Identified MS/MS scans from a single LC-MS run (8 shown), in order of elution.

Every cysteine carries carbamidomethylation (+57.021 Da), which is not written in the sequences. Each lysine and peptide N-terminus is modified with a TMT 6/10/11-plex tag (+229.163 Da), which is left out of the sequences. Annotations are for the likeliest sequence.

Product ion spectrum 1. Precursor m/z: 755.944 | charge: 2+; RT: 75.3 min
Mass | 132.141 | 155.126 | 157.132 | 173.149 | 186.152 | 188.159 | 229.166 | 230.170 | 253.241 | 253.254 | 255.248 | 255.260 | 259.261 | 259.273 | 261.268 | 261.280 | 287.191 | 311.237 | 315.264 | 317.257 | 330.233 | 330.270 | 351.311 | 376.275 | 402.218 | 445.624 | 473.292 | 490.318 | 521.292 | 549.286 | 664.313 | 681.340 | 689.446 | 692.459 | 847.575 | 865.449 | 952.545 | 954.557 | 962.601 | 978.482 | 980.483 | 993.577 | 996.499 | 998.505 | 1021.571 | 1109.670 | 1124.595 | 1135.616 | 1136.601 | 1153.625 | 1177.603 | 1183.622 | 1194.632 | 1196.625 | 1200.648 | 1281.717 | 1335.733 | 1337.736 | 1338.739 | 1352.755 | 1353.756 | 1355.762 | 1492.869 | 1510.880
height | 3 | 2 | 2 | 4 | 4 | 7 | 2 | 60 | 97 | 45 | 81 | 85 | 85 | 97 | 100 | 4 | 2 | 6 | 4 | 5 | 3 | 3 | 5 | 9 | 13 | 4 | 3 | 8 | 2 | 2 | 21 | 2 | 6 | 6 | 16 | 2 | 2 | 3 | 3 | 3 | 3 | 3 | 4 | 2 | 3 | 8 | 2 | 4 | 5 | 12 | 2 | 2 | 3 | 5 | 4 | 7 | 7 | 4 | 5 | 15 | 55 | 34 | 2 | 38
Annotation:
376.275,y1 +K
490.318,y2 +N
847.575,y3 +K
962.601,y4 +D
1109.670,y5 +F
287.191,b1 +G
402.218,b2 +D
549.286,b3 +F
664.313,b4 +D
1021.571,b5 +K
1135.616,b6 +N
473.292,y2-17
521.292,a3
993.577,a5
1510.880,precursor
230.170,tag ion
Candidate peptides:
1. GDFDKNK, probability 0.90
Monoisotopic mass: 1509.8760 Da
Explained intensity: 19%
Cleavages seen: 6 of 6
Order not fixed by the main ion series: none

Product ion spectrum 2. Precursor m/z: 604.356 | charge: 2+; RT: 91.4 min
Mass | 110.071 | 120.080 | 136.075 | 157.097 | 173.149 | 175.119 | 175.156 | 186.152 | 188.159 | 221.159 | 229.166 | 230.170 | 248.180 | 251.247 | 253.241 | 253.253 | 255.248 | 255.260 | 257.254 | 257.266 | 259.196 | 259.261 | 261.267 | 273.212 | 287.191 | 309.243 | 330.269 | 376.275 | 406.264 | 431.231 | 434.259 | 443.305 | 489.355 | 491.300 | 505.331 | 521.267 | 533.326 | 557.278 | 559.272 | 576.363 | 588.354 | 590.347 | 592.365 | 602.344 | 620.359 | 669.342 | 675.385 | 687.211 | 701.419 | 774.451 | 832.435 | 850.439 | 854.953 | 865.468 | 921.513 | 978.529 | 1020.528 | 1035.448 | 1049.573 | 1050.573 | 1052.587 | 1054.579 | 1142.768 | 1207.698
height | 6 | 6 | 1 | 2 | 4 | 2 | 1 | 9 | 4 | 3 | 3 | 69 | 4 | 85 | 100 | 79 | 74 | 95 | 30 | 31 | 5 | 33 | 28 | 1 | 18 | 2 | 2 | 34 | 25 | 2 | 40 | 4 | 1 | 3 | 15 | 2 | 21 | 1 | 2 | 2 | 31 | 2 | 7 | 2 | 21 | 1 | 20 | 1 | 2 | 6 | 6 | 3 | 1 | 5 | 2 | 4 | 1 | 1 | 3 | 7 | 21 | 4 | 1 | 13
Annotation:
376.275,y1 +K
491.300,y2 +D
588.354,y3 +P
675.385,y4 +S
774.451,y5 +V
921.513,y6 +F
287.191,b1 +G
434.259,b2 +F
533.326,b3 +V
620.359,b4 +S
832.435,b6 +PD
602.344,b4-18
259.196,a1
406.264,a2
505.331,a3
592.365,a4
1207.698,precursor
431.231,internal FVSP
120.080,imm(F)
230.170,tag ion
Candidate peptides:
1. GFVSPDK, probability 0.99
Monoisotopic mass: 1206.7014 Da
Explained intensity: 34%
Cleavages seen: 6 of 6
Source protein: Uncharacterized protein (MGAL_10B001073, A0A8B6H6F6)
Species: Mytilus galloprovincialis
Order not fixed by the main ion series: none

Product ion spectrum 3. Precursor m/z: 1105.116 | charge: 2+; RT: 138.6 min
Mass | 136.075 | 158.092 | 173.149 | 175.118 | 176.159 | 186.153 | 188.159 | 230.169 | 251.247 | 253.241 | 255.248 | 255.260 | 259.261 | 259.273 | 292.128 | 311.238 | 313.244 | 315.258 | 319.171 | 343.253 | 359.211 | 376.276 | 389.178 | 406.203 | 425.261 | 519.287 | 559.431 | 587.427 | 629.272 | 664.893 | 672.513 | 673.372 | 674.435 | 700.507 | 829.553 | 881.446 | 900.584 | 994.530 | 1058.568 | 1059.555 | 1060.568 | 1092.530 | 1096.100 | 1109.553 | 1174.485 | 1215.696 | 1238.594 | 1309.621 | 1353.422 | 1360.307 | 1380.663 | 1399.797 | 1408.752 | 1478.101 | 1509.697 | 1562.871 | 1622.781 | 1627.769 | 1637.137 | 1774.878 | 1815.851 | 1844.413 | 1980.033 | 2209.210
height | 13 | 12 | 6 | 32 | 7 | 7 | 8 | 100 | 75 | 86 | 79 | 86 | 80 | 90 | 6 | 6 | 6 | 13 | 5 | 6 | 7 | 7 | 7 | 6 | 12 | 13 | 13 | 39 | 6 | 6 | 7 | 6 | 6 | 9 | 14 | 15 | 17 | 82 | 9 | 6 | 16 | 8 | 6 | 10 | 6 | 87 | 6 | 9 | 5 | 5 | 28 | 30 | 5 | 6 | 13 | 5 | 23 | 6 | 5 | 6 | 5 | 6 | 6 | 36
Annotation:
175.118,y1 +R
319.171,y3 +GS
406.203,y4 +S
519.287,y5 +L
881.446,y8 +AYQ
994.530,y9 +I
1109.553,y10 +D
1238.594,y11 +E
1309.621,y12 +A
1380.663,y13 +A
1509.697,y14 +E
1622.781,y15 +L
587.427,b1 +K
700.507,b2 +L
829.553,b3 +E
900.584,b4 +A
1215.696,b7 +AED
664.893,b8^2 +I
1399.797,b9 +A
1562.871,b10 +Y
158.092,y1-17
389.178,y4-17
1092.530,y10-17
559.431,a1
672.513,a2
1096.100,precursor-18^2
2209.210,precursor
136.075,imm(Y)
230.169,tag ion
Candidate peptides:
1. KLEAAEDIAYQLSGSR, probability 0.99
Monoisotopic mass: 2208.2156 Da
Explained intensity: 48%
Cleavages seen: 14 of 15
Order not fixed by the main ion series: G14-S15

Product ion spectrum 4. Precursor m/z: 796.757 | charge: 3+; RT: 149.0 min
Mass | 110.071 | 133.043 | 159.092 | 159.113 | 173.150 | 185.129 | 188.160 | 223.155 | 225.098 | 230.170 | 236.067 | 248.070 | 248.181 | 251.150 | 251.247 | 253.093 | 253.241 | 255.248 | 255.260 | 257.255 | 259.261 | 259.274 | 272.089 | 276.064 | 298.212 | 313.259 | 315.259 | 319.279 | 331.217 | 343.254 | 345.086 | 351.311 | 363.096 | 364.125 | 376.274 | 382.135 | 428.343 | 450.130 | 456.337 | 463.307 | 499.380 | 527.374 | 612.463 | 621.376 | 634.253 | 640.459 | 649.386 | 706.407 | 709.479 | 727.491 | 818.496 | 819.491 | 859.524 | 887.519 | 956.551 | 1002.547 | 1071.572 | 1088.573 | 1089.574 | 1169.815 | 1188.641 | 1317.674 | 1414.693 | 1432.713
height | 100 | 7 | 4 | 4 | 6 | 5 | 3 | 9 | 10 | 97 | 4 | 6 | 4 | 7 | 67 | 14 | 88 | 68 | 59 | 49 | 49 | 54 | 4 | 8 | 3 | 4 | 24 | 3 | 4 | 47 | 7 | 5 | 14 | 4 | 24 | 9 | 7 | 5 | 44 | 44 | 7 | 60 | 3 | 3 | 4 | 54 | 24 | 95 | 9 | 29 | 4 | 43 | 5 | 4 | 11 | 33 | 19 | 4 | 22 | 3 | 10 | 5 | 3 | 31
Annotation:
376.274,y1 +K
463.307,y2 +S
649.386,y3 +W
706.407,y4 +G
819.491,y5 +L
956.551,y6 +H
1071.572,y7 +D
343.254,b1 +L
456.337,b2 +I
527.374,b3 +A
640.459,b4 +L
727.491,b5 +S
887.519,b6 +C
1002.547,b7 +D
1089.574,b8 +S
1188.641,b9 +V
1432.713,b11 +ED
223.155,y2-18^2
709.479,b5-18
315.259,a1
428.343,a2
499.380,a3
612.463,a4
859.524,a6
185.129,internal IA
225.098,internal DH-28
248.070,internal SC
251.150,internal HL
253.093,internal DH
276.064,internal CD
298.212,internal IAL
345.086,internal SCD-18
363.096,internal SCD
364.125,internal EDH-18
382.135,internal EDH
450.130,internal SCDS
110.071,imm(H)
133.043,imm(C(cam))
159.092,imm(W)
230.170,tag ion
Candidate peptides:
1. LIALSCDSVEDHLGWSK, probability 0.99
Monoisotopic mass: 2387.2561 Da
Explained intensity: 66%
Cleavages seen: 16 of 16
Source protein: Peroxiredoxin 6, 1-Cys peroxiredoxin (MGAL_10B004040, A0A8B6FA66)
Species: Mytilus galloprovincialis
Order not fixed by the main ion series: none

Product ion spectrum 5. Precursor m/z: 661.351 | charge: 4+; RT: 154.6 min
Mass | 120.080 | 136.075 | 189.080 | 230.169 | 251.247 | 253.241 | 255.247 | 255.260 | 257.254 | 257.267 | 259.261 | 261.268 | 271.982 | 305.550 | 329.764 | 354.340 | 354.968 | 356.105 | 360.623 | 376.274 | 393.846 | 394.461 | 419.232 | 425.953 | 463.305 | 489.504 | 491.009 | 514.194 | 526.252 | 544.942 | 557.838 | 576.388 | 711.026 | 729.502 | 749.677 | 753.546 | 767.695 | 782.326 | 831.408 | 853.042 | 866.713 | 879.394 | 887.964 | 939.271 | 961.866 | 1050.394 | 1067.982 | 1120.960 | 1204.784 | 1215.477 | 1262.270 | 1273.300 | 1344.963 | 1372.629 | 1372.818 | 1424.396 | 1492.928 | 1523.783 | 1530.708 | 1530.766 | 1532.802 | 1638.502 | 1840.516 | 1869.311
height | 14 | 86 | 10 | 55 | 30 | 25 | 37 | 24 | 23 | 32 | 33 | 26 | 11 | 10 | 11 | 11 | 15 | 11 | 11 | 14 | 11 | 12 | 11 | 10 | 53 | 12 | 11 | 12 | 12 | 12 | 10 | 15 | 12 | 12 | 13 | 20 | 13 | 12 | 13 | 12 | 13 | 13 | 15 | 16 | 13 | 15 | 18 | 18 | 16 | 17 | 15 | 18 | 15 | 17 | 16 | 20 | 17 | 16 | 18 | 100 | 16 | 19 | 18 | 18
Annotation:
376.274,y1 +K
463.305,y2 +S
576.388,y3 +L
1530.766,b12
831.408,b13^2 +M
1523.783,y11-17
526.252,internal PAEID
120.080,imm(F)
136.075,imm(Y)
230.169,tag ion
Candidate peptides:
1. FETGNARPAEIDMLYELSK, probability 0.90
Monoisotopic mass: 2641.3827 Da
Explained intensity: 30%
Cleavages seen: 5 of 18
Source protein: NADH dehydrogenase [ubiquinone] flavoprotein 1, mitochondrial (MGAL_10B050832, A0A8B6BFI3)
Species: Mytilus galloprovincialis
Order not fixed by the main ion series: F1-D12, L14-E16

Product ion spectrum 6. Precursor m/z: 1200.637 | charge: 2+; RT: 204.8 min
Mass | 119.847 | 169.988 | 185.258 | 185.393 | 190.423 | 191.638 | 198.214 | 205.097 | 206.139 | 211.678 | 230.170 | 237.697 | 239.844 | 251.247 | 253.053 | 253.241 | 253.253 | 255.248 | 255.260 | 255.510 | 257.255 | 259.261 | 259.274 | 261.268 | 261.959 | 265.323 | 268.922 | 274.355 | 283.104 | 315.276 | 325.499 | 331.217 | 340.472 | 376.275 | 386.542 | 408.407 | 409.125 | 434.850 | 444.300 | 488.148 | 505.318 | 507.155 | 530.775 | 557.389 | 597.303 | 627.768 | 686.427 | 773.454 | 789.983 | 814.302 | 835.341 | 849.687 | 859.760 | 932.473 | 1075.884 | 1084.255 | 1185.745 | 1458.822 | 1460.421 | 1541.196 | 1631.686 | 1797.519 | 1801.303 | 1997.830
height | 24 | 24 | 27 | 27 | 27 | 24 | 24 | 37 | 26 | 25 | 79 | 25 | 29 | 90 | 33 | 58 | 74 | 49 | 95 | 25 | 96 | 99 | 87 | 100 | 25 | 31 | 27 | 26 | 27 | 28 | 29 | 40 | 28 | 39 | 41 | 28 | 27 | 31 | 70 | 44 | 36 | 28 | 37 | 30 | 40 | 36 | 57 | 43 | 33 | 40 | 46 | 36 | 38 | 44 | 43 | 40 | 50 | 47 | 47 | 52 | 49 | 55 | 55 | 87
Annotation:
376.275,y1 +K
505.318,y2 +E
331.217,b1 +T
444.300,b2 +L
557.389,b3 +L
686.427,b4 +E
773.454,b5 +S
230.170,tag ion
Candidate peptides:
1. TLLESIMDTEFLDASEK, probability 0.90
Monoisotopic mass: 2399.2547 Da
Explained intensity: 14%
Cleavages seen: 7 of 16
Source protein: Meckelin (MGAL_10B078930, A0A8B6E5U8)
Species: Mytilus galloprovincialis
Order not fixed by the main ion series: I6-S15

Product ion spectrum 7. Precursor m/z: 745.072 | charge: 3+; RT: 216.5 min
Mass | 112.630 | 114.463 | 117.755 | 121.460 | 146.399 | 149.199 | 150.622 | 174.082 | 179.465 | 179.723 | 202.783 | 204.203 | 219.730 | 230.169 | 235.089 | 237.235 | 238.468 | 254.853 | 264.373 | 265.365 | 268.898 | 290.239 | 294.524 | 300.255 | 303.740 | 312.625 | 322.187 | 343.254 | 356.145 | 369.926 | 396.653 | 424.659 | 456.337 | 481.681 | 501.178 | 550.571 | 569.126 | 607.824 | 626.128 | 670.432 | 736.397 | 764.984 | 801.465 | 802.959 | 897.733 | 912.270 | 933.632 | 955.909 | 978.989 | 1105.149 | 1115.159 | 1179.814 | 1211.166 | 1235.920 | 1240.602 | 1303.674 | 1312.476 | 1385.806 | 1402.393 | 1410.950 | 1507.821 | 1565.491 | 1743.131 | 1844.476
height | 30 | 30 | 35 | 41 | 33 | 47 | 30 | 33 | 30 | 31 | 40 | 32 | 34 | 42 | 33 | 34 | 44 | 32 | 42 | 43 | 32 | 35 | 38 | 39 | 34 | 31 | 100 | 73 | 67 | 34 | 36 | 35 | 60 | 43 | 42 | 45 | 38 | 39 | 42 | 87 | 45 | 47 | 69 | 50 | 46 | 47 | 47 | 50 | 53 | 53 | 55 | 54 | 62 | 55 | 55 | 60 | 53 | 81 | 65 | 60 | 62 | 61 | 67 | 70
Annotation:
322.187,y2 +FR
736.397,y6
1303.674,y11
343.254,b1 +L
456.337,b2 +L
670.432,b4 +VD
801.465,b5 +M
230.169,tag ion
Candidate peptides:
1. LLVDMEPEELVSVIDFR, probability 0.90
Monoisotopic mass: 2232.1915 Da
Explained intensity: 18%
Cleavages seen: 7 of 16
Source protein: L-fuconate dehydratase (MGAL_10B032926, A0A8B6GRW0)
Species: Mytilus galloprovincialis
Order not fixed by the main ion series: V3-D4, P7-V11, S12-D15, F16-R17

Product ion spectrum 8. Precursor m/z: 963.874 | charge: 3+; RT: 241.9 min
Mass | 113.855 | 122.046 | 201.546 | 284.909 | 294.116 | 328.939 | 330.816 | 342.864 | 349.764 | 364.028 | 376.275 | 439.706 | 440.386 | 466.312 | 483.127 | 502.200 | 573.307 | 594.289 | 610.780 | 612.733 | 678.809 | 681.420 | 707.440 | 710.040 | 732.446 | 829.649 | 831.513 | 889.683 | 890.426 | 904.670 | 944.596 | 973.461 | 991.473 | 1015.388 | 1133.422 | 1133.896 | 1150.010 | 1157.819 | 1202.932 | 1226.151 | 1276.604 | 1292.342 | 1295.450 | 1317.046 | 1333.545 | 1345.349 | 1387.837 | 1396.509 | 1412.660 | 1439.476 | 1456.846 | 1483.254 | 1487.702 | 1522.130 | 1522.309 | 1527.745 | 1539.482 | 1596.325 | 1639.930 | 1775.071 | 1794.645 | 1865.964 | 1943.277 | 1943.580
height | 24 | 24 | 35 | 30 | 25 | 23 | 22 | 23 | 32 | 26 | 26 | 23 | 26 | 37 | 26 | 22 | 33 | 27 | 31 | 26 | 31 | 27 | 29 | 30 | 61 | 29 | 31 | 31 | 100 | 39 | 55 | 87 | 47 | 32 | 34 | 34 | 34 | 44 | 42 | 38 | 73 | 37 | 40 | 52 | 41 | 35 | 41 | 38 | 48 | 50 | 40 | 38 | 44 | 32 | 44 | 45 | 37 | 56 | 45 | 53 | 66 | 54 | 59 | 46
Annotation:
376.275,y1 +K
732.446,y4 +QDL
831.513,y5 +V
944.596,y6 +I
1387.837,y11
573.307,b3 +EVD
890.426,b6 +STE
991.473,b7 +T
1276.604,b10 +VAD
973.461,b7-18
Candidate peptides:
1. EVDSTETVADILGVSSIIVQDLK, probability 0.90
Monoisotopic mass: 2888.6000 Da
Explained intensity: 22%
Cleavages seen: 9 of 22
Source protein: Probable arginine--tRNA ligase, mitochondrial (MGAL_10B044019, A0A8B6CAR5)
Species: Mytilus galloprovincialis
Order not fixed by the main ion series: E1-D3, S4-E6, V8-D10, G13-I17, Q20-L22

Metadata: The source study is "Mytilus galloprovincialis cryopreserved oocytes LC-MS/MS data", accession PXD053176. The sample was taken from Mytilus galloprovincialis. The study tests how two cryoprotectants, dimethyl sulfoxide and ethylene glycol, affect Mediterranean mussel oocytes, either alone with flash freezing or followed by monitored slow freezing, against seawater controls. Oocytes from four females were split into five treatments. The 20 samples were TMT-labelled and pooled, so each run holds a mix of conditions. Recorded for this sample: material: oocytes; multiplexed conditions: seawater control, DMSO 1.5 M, ethylene glycol 1.5 M, each cryoprotectant with flash freezing or monitored slow freezing; fraction: 5. The digesting enzyme was trypsin. MS/MS acquired on LTQ Orbitrap Elite.